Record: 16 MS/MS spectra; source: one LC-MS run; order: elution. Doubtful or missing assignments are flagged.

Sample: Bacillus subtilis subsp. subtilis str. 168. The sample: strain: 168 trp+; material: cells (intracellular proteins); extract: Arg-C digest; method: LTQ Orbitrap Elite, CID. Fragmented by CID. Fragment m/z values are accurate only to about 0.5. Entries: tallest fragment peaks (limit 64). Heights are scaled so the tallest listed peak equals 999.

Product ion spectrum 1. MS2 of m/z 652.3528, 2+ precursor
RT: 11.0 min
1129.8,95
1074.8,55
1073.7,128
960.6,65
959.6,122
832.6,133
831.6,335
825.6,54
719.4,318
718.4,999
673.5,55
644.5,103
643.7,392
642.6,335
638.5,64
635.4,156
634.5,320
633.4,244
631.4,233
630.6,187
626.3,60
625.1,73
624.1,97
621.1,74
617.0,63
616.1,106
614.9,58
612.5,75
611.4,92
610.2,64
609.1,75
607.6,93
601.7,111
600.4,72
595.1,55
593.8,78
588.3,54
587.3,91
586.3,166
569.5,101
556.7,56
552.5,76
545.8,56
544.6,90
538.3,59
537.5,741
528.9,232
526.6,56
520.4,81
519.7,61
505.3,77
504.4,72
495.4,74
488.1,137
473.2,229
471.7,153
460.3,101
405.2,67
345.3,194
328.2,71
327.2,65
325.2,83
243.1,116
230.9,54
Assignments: 718.4 [y(7)] | 537.5 [y(10)(2+)] | 643.7 [prec-H2O(2+)] | 831.6 [y(8)] | 719.4 [y(7) 13C] | 631.4 [y(6)] | 473.2 [b(4)] | 345.3 [y(3) or b(3)] | 586.3 [b(5)] | 832.6 [y(8) 13C] | 1073.7 [y(10)] | 959.6 [y(9)] | 1129.8 [b(11)] | 544.6 [y(5)] | 327.2 [b(3)-H2O] | 960.6 [y(9) 13C] | 1074.8 [y(10) 13C]
Proposed peptide: TENQISSAKAVR (firm)
Elemental formula: C53H94N18O20
Intensity explained: 48%
Taxon: Bacillus subtilis
Peptide ends: one end was not made by the enzyme

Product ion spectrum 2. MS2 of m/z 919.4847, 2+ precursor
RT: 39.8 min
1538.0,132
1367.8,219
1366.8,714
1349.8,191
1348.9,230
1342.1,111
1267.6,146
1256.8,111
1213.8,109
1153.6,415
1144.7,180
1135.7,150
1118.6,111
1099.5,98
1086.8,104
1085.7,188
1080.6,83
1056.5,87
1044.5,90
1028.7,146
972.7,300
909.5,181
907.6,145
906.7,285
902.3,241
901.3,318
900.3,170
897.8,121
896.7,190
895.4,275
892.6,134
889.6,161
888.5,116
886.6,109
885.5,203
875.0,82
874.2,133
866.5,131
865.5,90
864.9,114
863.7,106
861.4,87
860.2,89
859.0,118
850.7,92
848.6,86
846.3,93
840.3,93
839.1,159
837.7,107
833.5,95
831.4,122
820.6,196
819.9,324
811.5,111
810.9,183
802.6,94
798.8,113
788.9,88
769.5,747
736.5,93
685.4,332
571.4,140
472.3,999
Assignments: 472.3 [y(4)] | 769.5 [y(14)(2+)] | 1366.8 [b(13)] | 1153.6 [b(11)] | 685.4 [y(6)] | 819.9 [y(15)(2+)] | 972.7 [y(9)] | 1367.8 [b(13) 13C] | 885.5 [y(8)] | 1085.7 [y(10)] | 1267.6 [b(12)] | 571.4 [y(5)] | 866.5 [b(8)] | 1213.8 [y(11)] | 886.6 [y(8) 13C] | 1086.8 [y(10) 13C]
Proposed peptide: AQTPLNQLSSINVPEAR (firm)
Elemental formula: C78H132N24O27
Intensity explained: 44%
Taxon: Bacillus subtilis
Peptide ends: one end was not made by the enzyme

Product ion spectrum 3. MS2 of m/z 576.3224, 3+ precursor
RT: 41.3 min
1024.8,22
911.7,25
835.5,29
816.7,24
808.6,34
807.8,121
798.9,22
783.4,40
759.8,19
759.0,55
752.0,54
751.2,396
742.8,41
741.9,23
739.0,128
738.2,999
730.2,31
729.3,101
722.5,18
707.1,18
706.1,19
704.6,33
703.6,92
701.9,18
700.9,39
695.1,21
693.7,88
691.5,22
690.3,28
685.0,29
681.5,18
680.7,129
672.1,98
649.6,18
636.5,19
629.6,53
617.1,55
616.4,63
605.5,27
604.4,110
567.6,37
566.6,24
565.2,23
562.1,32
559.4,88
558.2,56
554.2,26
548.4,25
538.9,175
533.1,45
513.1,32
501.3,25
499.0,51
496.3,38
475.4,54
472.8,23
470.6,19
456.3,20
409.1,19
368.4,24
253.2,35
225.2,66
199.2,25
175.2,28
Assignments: 738.2 [y(13)(2+)] | 680.7 [y(12)(2+)] | 604.4 [y(5)] | 729.3 [y(13)-H2O(2+) or y(13)-NH3(2+)] | 703.6 [y(6)] | 225.2 [a(2)] | 616.4 [y(11)(2+)] | 475.4 [y(4)] | 783.4 [b(7)] | 496.3 [b(4)] | 253.2 [b(2)] | 704.6 [y(6) 13C] | 175.2 [y(1)] | 605.5 [y(5) 13C] | 911.7 [b(8)] | 368.4 [b(3)] | 816.7 [y(7)] | 472.8 [y(8)(2+)] | 1024.8 [b(9)] | 456.3 [b(8)(2+)]
Proposed peptide: (+26.02)-ILDQSAEKIVETAKR (fair)

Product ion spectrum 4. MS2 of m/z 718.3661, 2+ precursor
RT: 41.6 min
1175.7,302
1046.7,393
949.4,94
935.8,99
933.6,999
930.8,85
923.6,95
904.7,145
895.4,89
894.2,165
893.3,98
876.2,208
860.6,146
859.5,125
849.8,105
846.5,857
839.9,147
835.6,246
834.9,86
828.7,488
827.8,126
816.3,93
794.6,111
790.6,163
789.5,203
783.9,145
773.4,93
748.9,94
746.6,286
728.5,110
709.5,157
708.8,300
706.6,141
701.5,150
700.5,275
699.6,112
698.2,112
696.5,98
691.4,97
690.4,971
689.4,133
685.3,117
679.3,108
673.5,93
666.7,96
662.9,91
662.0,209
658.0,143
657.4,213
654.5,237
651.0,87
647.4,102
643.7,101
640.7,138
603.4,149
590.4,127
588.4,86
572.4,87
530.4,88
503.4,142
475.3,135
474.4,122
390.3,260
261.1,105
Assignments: 933.6 [y(9)] | 690.4 [y(6)] | 846.5 [y(8)] | 1046.7 [y(10)] | 1175.7 [y(11)] | 746.6 [b(7)] | 390.3 [b(3)] | 662.0 [y(12)(2+)] | 789.5 [y(7)] | 603.4 [y(5)] | 503.4 [b(4)] | 475.3 [a(4)] | 590.4 [b(5)] | 474.4 [y(4)] | 728.5 [b(7)-H2O] | 261.1 [b(2)] | 647.4 [b(6)] | 691.4 [y(6) 13C] | 572.4 [b(5)-H2O] | 588.4 [y(11)(2+)]
Proposed peptide: LFEISGVSEEVAR (firm)
Elemental formula: C63H102N16O22
Intensity explained: 48%
Taxon: Bacillus subtilis
Peptide ends: one end was not made by the enzyme

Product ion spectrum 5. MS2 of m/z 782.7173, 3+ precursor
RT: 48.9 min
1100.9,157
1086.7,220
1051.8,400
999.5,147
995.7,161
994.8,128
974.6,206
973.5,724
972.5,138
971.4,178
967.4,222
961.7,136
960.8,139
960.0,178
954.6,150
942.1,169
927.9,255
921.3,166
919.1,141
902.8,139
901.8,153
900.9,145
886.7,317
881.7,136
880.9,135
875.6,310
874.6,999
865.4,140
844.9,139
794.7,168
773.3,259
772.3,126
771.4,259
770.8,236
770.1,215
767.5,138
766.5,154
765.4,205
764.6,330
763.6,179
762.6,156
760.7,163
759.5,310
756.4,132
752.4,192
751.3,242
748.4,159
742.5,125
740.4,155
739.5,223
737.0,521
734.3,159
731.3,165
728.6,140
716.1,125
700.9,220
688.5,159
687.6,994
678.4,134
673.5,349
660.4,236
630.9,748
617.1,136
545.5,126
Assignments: 874.6 [y(8)] | 687.6 [b(12)(2+)] | 630.9 [b(11)(2+)] | 973.5 [y(9)] | 737.0 [b(13)(2+)] | 1051.8 [y(19)(2+)] | 875.6 [y(8) 13C] | 759.5 [y(7)] | 660.4 [y(6)] | 1086.7 [y(10)] | 974.6 [y(9) 13C] | 971.4 [b(9)] | 794.7 [b(14)(2+)] | 760.7 [y(7) 13C] | 1100.9 [b(20)(2+)] | 972.5 [b(9) 13C] | 545.5 [y(5)]
Proposed peptide: PFLLRDGGDC(+57.02)ELVDVDEGIVK (firm)
Elemental formula: C102H164N26O35S
Intensity explained: 44%

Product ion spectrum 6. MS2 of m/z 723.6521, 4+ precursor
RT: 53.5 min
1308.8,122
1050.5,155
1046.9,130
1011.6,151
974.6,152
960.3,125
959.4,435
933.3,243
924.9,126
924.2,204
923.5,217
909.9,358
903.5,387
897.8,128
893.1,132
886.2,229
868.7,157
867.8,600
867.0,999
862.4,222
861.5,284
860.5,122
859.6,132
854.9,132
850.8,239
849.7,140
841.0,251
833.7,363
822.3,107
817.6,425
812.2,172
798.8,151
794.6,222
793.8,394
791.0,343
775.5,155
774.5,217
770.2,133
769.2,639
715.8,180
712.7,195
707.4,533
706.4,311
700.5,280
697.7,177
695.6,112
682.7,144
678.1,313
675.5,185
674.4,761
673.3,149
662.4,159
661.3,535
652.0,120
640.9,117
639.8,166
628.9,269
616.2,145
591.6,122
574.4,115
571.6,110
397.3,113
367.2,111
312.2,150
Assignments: 867.0 [b(17)(2+)] | 769.2 [b(15)(2+)] | 661.3 [y(5)] | 707.4 [b(7)-H2O] | 959.4 [b(19)(2+)] | 817.6 [b(16)(2+)] | 793.8 [y(22)(3+)] | 678.1 [y(12)(2+)] | 706.4 [b(21)(3+)] | 861.5 [y(7)] | 774.5 [y(6)] | 923.5 [b(18)(2+)] | 662.4 [y(5) 13C] | 974.6 [y(8)] | 798.8 [y(15)(2+)] | 312.2 [y(2)] | 616.2 [b(18)(3+)] | 574.4 [y(4)] | 822.3 [b(24)(3+)]
Proposed peptide: IAEKAIVRDGEIVAAPVLALSLSFDHR isolated at M+1 (firm)
Elemental formula: C130H216N36O38
Intensity explained: 41%
Taxon: Bacillus subtilis

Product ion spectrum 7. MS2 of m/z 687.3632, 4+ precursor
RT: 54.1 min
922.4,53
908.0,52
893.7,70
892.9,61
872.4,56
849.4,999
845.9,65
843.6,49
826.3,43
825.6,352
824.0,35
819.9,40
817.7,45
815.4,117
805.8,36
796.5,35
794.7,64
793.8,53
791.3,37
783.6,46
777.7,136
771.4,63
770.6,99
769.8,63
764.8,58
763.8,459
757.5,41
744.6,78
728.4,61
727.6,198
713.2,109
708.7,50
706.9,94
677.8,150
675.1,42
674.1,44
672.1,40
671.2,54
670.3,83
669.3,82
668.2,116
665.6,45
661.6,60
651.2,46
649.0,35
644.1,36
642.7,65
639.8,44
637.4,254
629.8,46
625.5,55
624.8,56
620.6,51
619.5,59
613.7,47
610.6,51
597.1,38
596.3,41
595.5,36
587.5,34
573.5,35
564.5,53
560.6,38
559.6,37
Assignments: 849.4 [y(23)(3+)] | 763.8 [y(21)(3+)] | 825.6 [y(22)(3+)] | 677.8 [y(12)(2+)] | 777.7 [y(14)(2+)] | 713.2 [y(13)(2+)] | 706.9 [y(19)(3+)]
Proposed peptide: SIAWGIARSLHEAGARLIFTYAGER isolated at M+1 (firm)
Elemental formula: C124H193N37O34
Intensity explained: 40%
Taxon: Bacillus subtilis

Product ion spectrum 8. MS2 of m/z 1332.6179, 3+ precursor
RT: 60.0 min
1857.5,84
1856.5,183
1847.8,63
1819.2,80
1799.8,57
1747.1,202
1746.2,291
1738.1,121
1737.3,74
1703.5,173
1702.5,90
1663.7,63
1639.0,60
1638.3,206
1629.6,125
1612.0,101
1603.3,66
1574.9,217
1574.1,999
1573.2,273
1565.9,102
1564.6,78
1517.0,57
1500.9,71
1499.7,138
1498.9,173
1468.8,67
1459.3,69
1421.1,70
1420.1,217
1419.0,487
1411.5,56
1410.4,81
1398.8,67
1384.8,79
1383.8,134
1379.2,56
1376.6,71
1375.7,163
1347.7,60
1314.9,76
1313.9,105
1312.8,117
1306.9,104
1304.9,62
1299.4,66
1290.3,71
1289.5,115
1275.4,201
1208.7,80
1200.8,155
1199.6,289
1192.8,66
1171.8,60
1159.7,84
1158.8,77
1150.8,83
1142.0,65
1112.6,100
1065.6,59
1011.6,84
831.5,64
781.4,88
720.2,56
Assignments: 1574.1 [y(30)(2+)] | 1419.0 [y(27)(2+)] | 1638.3 [y(31)(2+)] | 1856.5 [y(35)(2+)] | 1498.9 [y(14)] | 1375.7 [y(26)(2+)] | 1499.7 [y(14) 13C] | 1383.8 [y(13)] | 1629.6 [y(31)-H2O(2+)] | 1738.1 [b(33)(2+)] | 1312.8 [y(12)] | 1313.9 [y(12) 13C] | 1306.9 [b(25)(2+)] | 1612.0 [y(15)] | 1112.6 [y(10)] | 1011.6 [y(9)] | 1150.8 [y(22)(2+)] | 1410.4 [y(27)-H2O(2+)] | 1819.2 [y(34)-H2O(2+)] | 1384.8 [y(13) 13C] | 1158.8 [b(11)] | 1398.8 [b(27)(2+)] | 1468.8 [y(28)(2+)] | 1192.8 [b(23)(2+)] | 831.5 [b(8)-H2O]
Proposed peptide: GILGYSEEPLVSGDYN(+0.98)GNKNSSTIDALSTMVMEGSMVK isolated at M+1 (tentative); else GILGYSEEPLVSGDYNGNKN(+0.98)SSTIDALSTMVMEGSMVK isolated at M+1 (tentative)
Taxon: Bacillus subtilis

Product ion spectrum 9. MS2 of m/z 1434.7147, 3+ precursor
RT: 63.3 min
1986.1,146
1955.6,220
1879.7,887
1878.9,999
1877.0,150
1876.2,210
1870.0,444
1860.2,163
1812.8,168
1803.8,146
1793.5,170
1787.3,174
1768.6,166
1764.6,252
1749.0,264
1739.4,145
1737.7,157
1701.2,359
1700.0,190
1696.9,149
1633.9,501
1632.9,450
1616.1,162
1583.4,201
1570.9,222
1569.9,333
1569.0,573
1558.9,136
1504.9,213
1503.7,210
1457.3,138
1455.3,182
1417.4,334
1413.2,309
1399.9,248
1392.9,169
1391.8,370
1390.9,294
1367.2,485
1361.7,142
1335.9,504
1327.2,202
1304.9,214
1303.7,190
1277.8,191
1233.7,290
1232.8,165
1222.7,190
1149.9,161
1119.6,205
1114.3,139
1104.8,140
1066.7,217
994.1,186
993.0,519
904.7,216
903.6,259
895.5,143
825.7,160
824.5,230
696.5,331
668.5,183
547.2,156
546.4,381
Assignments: 1878.9 [b(35)(2+)] | 993.0 [b(19)(2+)] | 1335.9 [b(25)(2+)] | 1633.9 [b(31)-H2O(2+)] | 1367.2 [y(25)(2+)] | 1632.9 [y(15)] | 1870.0 [b(18)] | 546.4 [y(5)] | 696.5 [b(6)] | 903.6 [y(8)] | 824.5 [b(7)] | 1066.7 [b(10)] | 1504.9 [y(14) 13C] | 1503.7 [y(14)] | 1119.6 [y(10)] | 1583.4 [b(30)-H2O(2+)] | 1303.7 [y(12)] | 668.5 [a(6)] | 1232.8 [y(11)] | 547.2 [y(5) 13C] | 1803.8 [y(34)(2+)] | 895.5 [b(8)] | 1114.3 [b(21)(2+)]
Proposed peptide: VRELVVQAGNTGTQ(+0.98)DKATDLQ(+0.98)SIQDEISALTDEIDGISNR (speculative); else VRELVVQAGN(+0.98)TGTQDKATDLQ(+0.98)SIQDEISALTDEIDGISNR (speculative); else VRELVVQAGNTGTQ(+0.98)DKATDLQSIQ(+0.98)DEISALTDEIDGISNR (speculative); else VRELVVQ(+0.98)AGNTGTQDKATDLQ(+0.98)SIQDEISALTDEIDGISNR (speculative)

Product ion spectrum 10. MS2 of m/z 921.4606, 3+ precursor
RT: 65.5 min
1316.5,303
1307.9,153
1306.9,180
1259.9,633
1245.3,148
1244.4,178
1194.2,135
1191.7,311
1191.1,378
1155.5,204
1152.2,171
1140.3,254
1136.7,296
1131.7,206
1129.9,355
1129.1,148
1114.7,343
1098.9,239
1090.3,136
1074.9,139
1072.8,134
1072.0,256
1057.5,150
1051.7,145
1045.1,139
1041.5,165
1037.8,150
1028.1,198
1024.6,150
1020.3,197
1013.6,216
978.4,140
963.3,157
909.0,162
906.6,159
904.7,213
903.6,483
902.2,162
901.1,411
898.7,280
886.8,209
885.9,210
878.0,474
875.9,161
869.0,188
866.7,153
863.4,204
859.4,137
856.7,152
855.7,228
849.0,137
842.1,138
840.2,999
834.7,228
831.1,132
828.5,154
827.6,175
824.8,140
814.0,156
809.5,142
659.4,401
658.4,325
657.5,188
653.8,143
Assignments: 1259.9 [b(24)(2+)] | 1191.1 [b(23)(2+)] | 1114.7 [y(10)] | 1316.5 [b(25)(2+)] | 1136.7 [b(11)] | 898.7 [y(8)] | 1140.3 [y(21)(2+)] | 1013.6 [y(9)] | 1306.9 [b(13)] | 827.6 [y(7)] | 875.9 [b(17)(2+)] | 814.0 [y(15)(2+)] | 1307.9 [b(13) 13C] | 809.5 [b(8)]
Proposed peptide: AALNNPEVEVVAVNDLTDANM(+15.99)LAHLL (good)
Elemental formula: C119H196N32O41S
Intensity explained: 25%
Taxon: Bacillus subtilis
Peptide ends: one end was not made by the enzyme

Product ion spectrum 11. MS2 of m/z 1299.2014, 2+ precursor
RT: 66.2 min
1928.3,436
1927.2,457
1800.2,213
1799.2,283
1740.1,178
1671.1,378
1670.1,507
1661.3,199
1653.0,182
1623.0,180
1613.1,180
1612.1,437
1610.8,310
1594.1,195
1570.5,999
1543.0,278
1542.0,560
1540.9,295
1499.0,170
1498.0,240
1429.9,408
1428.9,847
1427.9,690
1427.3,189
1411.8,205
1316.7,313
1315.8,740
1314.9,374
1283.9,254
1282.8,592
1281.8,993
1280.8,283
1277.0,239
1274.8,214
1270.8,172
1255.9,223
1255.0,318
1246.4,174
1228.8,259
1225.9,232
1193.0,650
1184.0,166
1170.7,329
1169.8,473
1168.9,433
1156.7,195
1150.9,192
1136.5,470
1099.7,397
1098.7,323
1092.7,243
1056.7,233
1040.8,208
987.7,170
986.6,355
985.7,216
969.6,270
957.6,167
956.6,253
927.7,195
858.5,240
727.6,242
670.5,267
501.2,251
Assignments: 1428.9 [y(12)] | 1315.8 [y(11)] | 1542.0 [y(13)] | 1169.8 [b(11)] | 1612.1 [b(15)] | 1429.9 [y(12) 13C] | 1099.7 [y(9)] | 986.6 [y(8)] | 1170.7 [b(11) 13C] | 1316.7 [y(11) 13C] | 1543.0 [y(13) 13C] | 969.6 [y(8)-NH3] | 670.5 [b(6)] | 1228.8 [y(10)] | 727.6 [b(7)] | 858.5 [y(7)] | 1056.7 [b(10)] | 1411.8 [y(12)-NH3] | 927.7 [b(9)] | 1653.0 [y(14)-H2O] | 1613.1 [b(15) 13C] | 1740.1 [b(16)] | 987.7 [y(8) 13C]
Proposed peptide: LVLSKEGAEQ(+0.98)IISEIQNQLQ(+0.98)NLK (speculative); else LVLSKEGAEQ(+0.98)IISEIQNQ(+0.98)LQNLK (speculative); else LVLSKEGAEQ(+0.98)IISEIQNQLQN(+0.98)LK (speculative); else LVLSKEGAEQIISEIQN(+0.98)QLQNLK isolated at M+1 (speculative)
Taxon: Bacillus subtilis

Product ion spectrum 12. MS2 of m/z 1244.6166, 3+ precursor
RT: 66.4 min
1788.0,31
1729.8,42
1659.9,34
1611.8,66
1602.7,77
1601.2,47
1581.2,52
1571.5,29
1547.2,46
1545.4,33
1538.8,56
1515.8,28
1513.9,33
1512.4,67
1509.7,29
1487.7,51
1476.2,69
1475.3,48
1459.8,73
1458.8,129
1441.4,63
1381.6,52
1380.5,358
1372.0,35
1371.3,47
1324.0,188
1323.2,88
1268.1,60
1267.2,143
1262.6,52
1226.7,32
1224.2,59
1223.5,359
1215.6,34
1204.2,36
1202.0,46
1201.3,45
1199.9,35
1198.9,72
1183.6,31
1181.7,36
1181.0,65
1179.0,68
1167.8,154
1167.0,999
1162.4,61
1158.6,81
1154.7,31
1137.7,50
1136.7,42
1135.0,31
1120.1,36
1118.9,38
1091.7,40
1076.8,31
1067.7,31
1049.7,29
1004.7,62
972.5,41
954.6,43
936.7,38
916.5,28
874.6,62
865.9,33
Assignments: 1167.0 [y(21)(2+)] | 1223.5 [y(22)(2+)] | 1380.5 [y(25)(2+)] | 1324.0 [y(24)(2+)] | 1267.2 [y(23)(2+)] | 1458.8 [y(13)] | 1459.8 [y(13) 13C] | 1004.7 [y(18)(2+)] | 1262.6 [y(11)] | 972.5 [b(9)]
Proposed peptide: TVEAELDTILLSIPN(+0.98)IPHESVPVGETEDDNVEVR isolated at M+1 (good)
Elemental formula: C161H260N40O61
Intensity explained: 48%
Taxon: Bacillus subtilis

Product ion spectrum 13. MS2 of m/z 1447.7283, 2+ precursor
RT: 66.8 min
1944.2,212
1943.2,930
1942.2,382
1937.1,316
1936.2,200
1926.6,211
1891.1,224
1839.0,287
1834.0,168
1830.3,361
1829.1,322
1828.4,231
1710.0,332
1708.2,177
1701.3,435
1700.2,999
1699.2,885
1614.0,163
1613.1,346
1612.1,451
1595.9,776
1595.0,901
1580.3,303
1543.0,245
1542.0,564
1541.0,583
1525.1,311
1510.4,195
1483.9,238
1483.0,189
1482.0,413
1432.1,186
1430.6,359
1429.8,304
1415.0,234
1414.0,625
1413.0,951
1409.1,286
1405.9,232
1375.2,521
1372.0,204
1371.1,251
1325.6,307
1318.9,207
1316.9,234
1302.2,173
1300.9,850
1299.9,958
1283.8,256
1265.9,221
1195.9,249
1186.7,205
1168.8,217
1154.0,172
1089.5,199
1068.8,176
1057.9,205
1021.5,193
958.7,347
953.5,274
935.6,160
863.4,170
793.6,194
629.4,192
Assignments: 1943.2 [y(17)] | 1595.0 [b(15)] | 1595.9 [b(15) 13C] | 1542.0 [y(13)] | 958.7 [y(8)] | 1613.1 [y(14)] | 1829.1 [y(16)] | 1937.1 [b(18)] | 1283.8 [y(11)-NH3] | 1543.0 [y(13) 13C] | 1168.8 [y(10)-H2O] | 1944.2 [y(17) 13C] | 1057.9 [y(9)] | 1186.7 [y(10)] | 1614.0 [y(14) 13C] | 935.6 [b(9)-NH3]
Proposed peptide: YASALFDIANESAQLNQ(+0.98)VEEELIVVK (tentative); else YASALFDIANESAQLN(+0.98)QVEEELIVVK (speculative); else YASALFDIANESAQ(+0.98)LNQVEEELIVVK (speculative)

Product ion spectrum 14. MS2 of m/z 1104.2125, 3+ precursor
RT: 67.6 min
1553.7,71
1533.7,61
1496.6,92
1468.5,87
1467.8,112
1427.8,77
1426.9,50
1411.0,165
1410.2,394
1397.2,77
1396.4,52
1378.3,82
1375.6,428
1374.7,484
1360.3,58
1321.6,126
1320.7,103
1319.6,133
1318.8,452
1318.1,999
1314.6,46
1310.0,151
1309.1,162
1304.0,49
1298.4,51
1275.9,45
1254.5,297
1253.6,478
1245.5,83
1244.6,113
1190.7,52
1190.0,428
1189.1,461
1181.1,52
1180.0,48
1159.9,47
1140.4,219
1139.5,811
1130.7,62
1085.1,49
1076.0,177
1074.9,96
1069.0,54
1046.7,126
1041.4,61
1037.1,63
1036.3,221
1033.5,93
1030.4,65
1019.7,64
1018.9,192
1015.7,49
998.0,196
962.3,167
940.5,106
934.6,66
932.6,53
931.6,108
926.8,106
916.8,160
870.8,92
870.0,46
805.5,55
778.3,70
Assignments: 1318.1 [y(24)(2+)] | 1139.5 [y(21)(2+)] | 1374.7 [y(25)(2+)] | 1253.6 [y(23)(2+)] | 1189.1 [y(22)(2+)] | 1410.2 [y(26)(2+)] | 1036.3 [y(29)(3+)] | 998.0 [y(28)(3+)] | 1018.9 [y(18)(2+)] | 1076.0 [y(19)(2+)] | 962.3 [y(17)(2+)] | 1046.7 [y(9)] | 1244.6 [y(23)-H2O(2+)] | 1467.8 [y(27)(2+)] | 931.6 [y(8)] | 926.8 [y(16)(2+)] | 1033.5 [b(10)] | 1496.6 [y(28)(2+)] | 870.8 [y(15)(2+)] | 1427.8 [y(12)] | 805.5 [b(8)] | 932.6 [y(8) 13C] | 1190.7 [b(23)(2+)]
Proposed peptide: GFDGDALEEVGAIIALALKN(+0.98)HEDEGKLEEAR (good)
Elemental formula: C143H228N38O52
Intensity explained: 55%
Taxon: Bacillus subtilis

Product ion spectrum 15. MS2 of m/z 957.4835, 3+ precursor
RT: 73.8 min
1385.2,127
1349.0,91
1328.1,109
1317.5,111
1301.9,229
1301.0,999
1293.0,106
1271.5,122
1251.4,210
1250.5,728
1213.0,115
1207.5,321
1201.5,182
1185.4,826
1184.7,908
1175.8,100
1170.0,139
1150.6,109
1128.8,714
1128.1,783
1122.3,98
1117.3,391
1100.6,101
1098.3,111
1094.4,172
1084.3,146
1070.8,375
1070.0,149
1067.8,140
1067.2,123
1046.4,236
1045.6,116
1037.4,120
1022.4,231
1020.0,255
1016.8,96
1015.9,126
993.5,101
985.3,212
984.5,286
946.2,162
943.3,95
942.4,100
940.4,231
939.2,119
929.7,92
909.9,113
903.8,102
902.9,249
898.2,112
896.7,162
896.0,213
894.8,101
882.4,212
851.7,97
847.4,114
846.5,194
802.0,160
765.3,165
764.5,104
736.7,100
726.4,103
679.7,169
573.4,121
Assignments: no assignments
Proposed peptide: not identified

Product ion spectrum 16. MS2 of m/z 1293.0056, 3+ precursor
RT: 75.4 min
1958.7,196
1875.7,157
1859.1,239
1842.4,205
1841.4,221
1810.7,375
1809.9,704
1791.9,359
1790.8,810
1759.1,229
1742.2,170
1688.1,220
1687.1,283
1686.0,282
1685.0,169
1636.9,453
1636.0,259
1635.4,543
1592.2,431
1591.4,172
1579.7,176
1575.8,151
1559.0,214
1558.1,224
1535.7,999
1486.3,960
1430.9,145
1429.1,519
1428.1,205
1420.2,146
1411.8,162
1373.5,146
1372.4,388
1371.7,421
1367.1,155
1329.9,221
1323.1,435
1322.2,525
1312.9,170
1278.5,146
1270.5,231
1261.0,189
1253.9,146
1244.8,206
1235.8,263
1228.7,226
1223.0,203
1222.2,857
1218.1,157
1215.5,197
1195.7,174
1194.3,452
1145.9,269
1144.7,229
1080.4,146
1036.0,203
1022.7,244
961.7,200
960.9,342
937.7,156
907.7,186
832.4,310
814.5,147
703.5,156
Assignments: 1535.7 [y(29)(2+)] | 1222.2 [y(23)(2+)] | 1790.8 [y(34)(2+)] | 1809.9 [b(35)(2+)] | 1635.4 [y(31)(2+)] | 1322.2 [y(25)(2+)] | 1194.3 [y(34)(3+)] | 1592.2 [y(30)(2+)] | 1371.7 [y(26)(2+)] | 960.9 [b(18)(2+)] | 832.4 [y(8)] | 1022.7 [b(10)] | 1859.1 [y(18)] | 1144.7 [y(11)] | 1558.1 [y(15)] | 1841.4 [y(35)(2+)] | 1329.9 [y(13)] | 1559.0 [y(15) 13C] | 907.7 [b(9)] | 1312.9 [y(13)-NH3] | 1742.2 [y(33)(2+)] | 1685.0 [y(32)(2+)] | 1411.8 [y(14)-NH3] | 703.5 [y(7)] | 814.5 [y(8)-H2O]
Proposed peptide: VPTPNVSLVDLVAELNQ(+0.98)EVTAEEVNAALKEAAEGDLK (tentative); else VPTPNVSLVDLVAELN(+0.98)QEVTAEEVNAALKEAAEGDLK (speculative); else VPTPNVSLVDLVAELNQEVTAEEVN(+0.98)AALKEAAEGDLK (speculative)
Taxon: Bacillus subtilis